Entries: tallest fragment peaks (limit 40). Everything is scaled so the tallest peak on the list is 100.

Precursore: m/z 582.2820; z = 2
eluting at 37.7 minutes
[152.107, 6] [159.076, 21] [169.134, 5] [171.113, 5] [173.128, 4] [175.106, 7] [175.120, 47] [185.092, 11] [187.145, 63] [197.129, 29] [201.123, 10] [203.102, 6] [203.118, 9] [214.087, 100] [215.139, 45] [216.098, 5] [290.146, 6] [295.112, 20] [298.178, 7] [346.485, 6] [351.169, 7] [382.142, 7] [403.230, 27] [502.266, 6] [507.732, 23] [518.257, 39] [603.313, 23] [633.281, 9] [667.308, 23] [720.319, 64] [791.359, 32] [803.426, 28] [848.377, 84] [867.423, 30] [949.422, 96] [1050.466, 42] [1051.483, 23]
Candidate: ITTGASDDLDR, 99%
Chemical formula: C46H78N14O21
Monoisotopic mass: 1162.5466 Da
Share of listed intensity explained: 66%
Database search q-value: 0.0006
Measured neutral mass: 1162.549 Da
Residues the ladder does not order: none
Explained peaks: int TG = 159.08; int TT-28 = 175.11; y1 = 175.12; int TT-18 = 185.09; a2 = 187.15; b2-18 = 197.13; int TT = 203.10; b2 = 215.14; int GAS = 216.10; y2 = 290.15; b3-18 = 298.18; y3 = 403.23; y4 = 518.26; y5 = 633.28; y6 = 720.32; y7 = 791.36; y8 = 848.38; y9 = 949.42; y10 = 1050.47

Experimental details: Cleavage enzyme: trypsin. MS/MS acquired on Q Exactive.